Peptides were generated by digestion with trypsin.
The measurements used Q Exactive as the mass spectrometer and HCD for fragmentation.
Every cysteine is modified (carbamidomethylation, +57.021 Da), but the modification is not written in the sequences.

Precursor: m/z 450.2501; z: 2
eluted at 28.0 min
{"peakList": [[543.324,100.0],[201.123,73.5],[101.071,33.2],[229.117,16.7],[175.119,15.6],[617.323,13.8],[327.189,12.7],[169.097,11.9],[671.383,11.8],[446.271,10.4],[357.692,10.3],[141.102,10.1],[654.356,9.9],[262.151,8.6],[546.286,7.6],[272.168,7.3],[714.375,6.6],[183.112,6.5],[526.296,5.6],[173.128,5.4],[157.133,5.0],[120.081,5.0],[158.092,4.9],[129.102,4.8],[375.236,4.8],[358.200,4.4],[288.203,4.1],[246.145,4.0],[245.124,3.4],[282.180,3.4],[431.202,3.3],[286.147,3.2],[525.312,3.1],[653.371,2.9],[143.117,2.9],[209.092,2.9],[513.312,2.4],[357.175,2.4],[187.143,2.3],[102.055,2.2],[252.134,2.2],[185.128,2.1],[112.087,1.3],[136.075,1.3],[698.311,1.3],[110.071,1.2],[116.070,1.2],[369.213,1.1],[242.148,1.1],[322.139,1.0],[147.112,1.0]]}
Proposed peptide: DLQPALSR [99%]
Mods: none
Error: -1.8 ppm
Matched intensity: 78%
Backbone bonds with an ion: 6 of 7
Precursor neutral mass: 898.486 Da
Residues the ladder does not order: D1-L2
Peak assignments: 101.071: Q immonium | 112.087: R-NH3 immonium | 141.102: internal-PA-CO | 157.133: internal-AL-CO | 158.092: y1-NH3+ | 169.097: internal-PA | 175.119: y1+ | 185.128: internal-AL | 201.123: a2+ | 229.117: b2+ | 242.148: internal-LQ | 245.124: y2-NH3+ | 262.151: y2+ | 272.168: y5++ | 282.180: internal-PAL | 327.189: y6-H2O++ | 357.175: b3+ | 369.213: internal-PALS | 375.236: y3+ | 446.271: y4+ | 525.312: y5-H2O+ | 526.296: y5-NH3+ | 543.324: y5+ | 653.371: y6-H2O+ | 654.356: y6-NH3+ | 671.383: y6+